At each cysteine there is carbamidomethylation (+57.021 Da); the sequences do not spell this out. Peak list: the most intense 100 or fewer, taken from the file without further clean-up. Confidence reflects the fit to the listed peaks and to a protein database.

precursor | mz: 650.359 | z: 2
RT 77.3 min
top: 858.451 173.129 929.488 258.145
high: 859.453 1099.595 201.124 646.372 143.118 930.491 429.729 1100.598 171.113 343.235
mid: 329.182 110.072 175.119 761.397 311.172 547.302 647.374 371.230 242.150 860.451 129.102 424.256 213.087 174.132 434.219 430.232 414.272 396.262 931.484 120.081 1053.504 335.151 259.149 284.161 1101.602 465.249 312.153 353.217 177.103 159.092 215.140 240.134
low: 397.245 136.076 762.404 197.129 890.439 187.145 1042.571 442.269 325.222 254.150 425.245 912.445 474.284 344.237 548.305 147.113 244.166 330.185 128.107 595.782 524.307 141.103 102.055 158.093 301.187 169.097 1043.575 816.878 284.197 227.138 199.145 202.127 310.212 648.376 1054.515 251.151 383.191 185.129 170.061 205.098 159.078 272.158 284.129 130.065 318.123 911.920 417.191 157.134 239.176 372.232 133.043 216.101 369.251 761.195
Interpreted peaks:
m/z 175.119: y1
m/z 335.151: y2
m/z 434.219: y3
m/z 547.302: y4
m/z 646.372: y5
m/z 761.397: y6
m/z 858.451: y7
m/z 429.729: y7 2+
m/z 929.488: y8
m/z 465.249: y8 2+
m/z 1042.571: y9
m/z 1099.595: y10
m/z 201.124: b2
m/z 258.145: b3
m/z 371.230: b4
m/z 442.269: b5
m/z 158.093: y1-NH3
m/z 318.123: y2-NH3
m/z 417.191: y3-NH3
m/z 240.134: b3-H2O
m/z 353.217: b4-H2O
m/z 424.256: b5-H2O
m/z 173.129: a2
m/z 343.235: a4
m/z 414.272: a5
m/z 141.103: int AP-CO
m/z 143.118: int IG-CO
m/z 157.134: int IA-CO
m/z 169.097: int AP
m/z 171.113: int IG
m/z 185.129: int IA
m/z 213.087: int PD
m/z 242.150: int GIA
m/z 284.197: int IGI
m/z 383.191: int APDV
m/z 524.307: int PDVLV
m/z 133.043: imm C(cam)
m/z 174.132: a2 isotope
m/z 202.127: b2 isotope
m/z 259.149: b3 isotope
m/z 344.237: a4 isotope
m/z 372.232: b4 isotope
m/z 430.232: y7 2+ isotope
m/z 548.305: y4 isotope
m/z 647.374: y5 isotope
m/z 648.376: y5 2nd isotope
m/z 762.404: y6 isotope
m/z 859.453: y7 isotope
m/z 860.451: y7 2nd isotope
m/z 930.491: y8 isotope
m/z 1043.575: y9 isotope
m/z 1100.598: y10 isotope
m/z 1101.602: y10 2nd isotope
Likeliest peptide: SIGIAPDVLVCR
Match confidence: more likely than not
Runners-up: SIGLAPDVLVCR (less likely)
The sequence fits with Ile and with Leu.

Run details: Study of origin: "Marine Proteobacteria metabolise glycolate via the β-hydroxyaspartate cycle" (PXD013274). The sample is from Paracoccus denitrificans PD1222. Experimental condition: strain: PD1222; material: cells; time: mid-exponential phase; extract: SDS lysate, tryptic peptides (SP3). Protease used: trypsin. Acquired on Q Exactive.